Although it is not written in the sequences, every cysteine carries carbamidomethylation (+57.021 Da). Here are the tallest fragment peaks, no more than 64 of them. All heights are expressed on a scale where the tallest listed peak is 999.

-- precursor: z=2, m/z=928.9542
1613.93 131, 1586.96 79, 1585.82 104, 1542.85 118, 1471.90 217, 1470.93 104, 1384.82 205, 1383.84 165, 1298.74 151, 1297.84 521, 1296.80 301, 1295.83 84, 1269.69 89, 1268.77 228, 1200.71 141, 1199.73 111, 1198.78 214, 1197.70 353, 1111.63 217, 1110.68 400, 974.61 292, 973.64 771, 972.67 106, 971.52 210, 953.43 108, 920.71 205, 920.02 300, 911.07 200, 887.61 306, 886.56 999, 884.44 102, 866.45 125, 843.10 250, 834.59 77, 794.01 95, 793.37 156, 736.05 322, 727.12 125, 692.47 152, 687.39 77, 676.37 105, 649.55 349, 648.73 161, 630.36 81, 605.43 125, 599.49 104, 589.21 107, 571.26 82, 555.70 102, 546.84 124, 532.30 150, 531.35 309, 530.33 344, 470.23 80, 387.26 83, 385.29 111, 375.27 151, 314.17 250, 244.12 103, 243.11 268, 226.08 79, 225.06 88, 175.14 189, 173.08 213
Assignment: TAVDSDASHSPLATESLR
Probability correct: 99%
Modifications: none | Theoretical neutral mass: 1855.8912 Da | Mass error: +1.4 ppm | Bonds covered: 13 of 17 | Species: Toxoplasma gondii | Residues the ladder does not order: T1-A2, P11-L12, T14-E15, S16-L17
Peak identities:
m/z 173.08: b2
m/z 175.14: y1
m/z 375.27: y3
m/z 387.26: b4
m/z 571.26: b6-18
m/z 589.21: b6
m/z 599.49: y11(2+)
m/z 605.43: y5
m/z 676.37: y6
m/z 692.47: y13(2+)
m/z 727.12: y14-18(2+)
m/z 736.05: y14(2+)
m/z 793.37: y15(2+)
m/z 843.10: y16(2+)
m/z 866.45: b9-18
m/z 884.44: b9
m/z 886.56: y8
m/z 887.61: y8+i
m/z 920.02: precursor-18(2+)
m/z 953.43: b10-18
m/z 971.52: b10
m/z 972.67: b10+i
m/z 973.64: y9
m/z 974.61: y9+i
m/z 1110.68: y10
m/z 1111.63: y10+i
m/z 1197.70: y11
m/z 1198.78: y11+i
m/z 1268.77: y12
m/z 1269.69: y12+i
m/z 1383.84: y13
m/z 1470.93: y14
m/z 1585.82: y15
m/z 1586.96: y15+i

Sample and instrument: Sample origin: Toxoplasma gondii. enzyme=trypsin. The instrument used was Orbitrap Eclipse. Low-resolution MS/MS; allow 0.5 m/z on fragment masses.